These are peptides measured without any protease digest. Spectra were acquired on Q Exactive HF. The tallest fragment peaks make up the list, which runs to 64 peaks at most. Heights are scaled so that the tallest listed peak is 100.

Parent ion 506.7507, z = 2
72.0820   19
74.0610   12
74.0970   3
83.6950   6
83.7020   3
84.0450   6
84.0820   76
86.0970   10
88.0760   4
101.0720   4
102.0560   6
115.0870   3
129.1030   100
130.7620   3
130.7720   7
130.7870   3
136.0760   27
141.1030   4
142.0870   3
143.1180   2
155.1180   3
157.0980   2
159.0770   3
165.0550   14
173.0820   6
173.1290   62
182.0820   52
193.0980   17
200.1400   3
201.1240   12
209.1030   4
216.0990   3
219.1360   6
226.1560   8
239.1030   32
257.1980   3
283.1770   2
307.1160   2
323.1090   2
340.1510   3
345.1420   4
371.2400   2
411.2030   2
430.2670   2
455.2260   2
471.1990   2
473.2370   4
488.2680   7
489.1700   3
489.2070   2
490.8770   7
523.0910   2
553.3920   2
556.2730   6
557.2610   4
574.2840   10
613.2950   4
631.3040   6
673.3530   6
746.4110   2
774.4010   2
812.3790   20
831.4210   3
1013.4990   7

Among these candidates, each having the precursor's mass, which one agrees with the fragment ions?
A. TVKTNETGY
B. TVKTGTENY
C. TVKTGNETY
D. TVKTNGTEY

(A)

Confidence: confident, 99%
Peak labels: 84.0820 [imm(K-NH3)] | 173.1290 [a2] | 182.0820 [y1] | 239.1030 [y2] | 136.0760 [imm(Y)] | 812.3790 [y7] | 72.0820 [imm(V)] | 74.0610 [a1] | 201.1240 [b2] | 673.3530 [b6] | 84.0450 [imm(E-H2O)] | 102.0560 [imm(E)] | 473.2370 [KTNE internal] | 345.1420 [TNE internal] | 831.4210 [b8] | 340.1510 [y3] | 430.2670 [b4] | 774.4010 [b7] | 746.4110 [a7]